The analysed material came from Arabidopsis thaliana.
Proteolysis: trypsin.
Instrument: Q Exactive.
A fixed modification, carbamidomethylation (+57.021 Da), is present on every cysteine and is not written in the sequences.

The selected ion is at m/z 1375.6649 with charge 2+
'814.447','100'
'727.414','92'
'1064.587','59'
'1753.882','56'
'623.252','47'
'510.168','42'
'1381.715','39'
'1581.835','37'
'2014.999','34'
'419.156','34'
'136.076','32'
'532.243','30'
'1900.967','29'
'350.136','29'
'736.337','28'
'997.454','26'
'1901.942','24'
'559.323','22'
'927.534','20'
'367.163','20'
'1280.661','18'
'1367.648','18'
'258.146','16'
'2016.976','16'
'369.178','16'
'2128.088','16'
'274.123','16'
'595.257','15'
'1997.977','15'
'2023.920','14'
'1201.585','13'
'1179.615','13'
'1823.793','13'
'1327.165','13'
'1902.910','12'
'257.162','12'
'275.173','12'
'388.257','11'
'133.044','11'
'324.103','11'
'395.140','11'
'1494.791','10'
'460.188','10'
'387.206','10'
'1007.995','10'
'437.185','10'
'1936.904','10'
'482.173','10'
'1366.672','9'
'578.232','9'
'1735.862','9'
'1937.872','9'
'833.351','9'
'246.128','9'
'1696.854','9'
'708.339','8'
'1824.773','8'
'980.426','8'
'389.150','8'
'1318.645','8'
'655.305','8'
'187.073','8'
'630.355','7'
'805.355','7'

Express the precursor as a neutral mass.
A neutral mass of 2749.315 Da follows from (m/z − 1.00728) × 2.

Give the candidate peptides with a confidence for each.
DAYCLLNFGDSITTDHISPAGNIQK (0.99)

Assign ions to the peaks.
Imm-C(cam) (133.04), Imm-Y (136.08), b2 (187.07), int CL-CO (246.13), y2-H2O (257.16), y2-NH3 (258.15), int CL (274.12), y2 (275.17), int YC (324.10), b3 (350.14), int CLL (387.21), y3 (388.26), int AYC (395.14), int YCL (437.19), a4 (482.17), b4 (510.17), y5 (559.32), a5 (595.26), b5 (623.25), y6 (630.36), a6 (708.34), y7 (727.41), b6 (736.34), y8 (814.45), b7-NH3 (833.35), y9 (927.53), b8-NH3 (980.43), b8 (997.45), y19++ (1008.00), y10 (1064.59), y11 (1179.62), y12 (1280.66), parent-H2O++ (1366.67), y13 (1381.72), y14 (1494.79), y15 (1581.84), y16 (1696.85), y17-H2O (1735.86), y17 (1753.88), b16 (1823.79), y18 (1900.97), b17 (1936.90), y19-NH3 (1997.98), y19 (2015.00), b18 (2023.92), y20 (2128.09)

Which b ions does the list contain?
b2, b3, b4, b5, b6, b8, b16, b17 and b18.

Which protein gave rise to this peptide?
Aconitate hydratase 3, mitochondrial (ACO3, Q9SIB9), residues 760 to 784; number of other genes with the same peptide: 2.

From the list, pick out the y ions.
y2, y3, y5, y6, y7, y8, y9, y10, y11, y12, y13, y14, y15, y16, y17, y18, y19 and y20.

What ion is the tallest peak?
m/z 814.447 corresponds to y8, i.e. the last 8 residues (SPAGNIQK), charge 1+.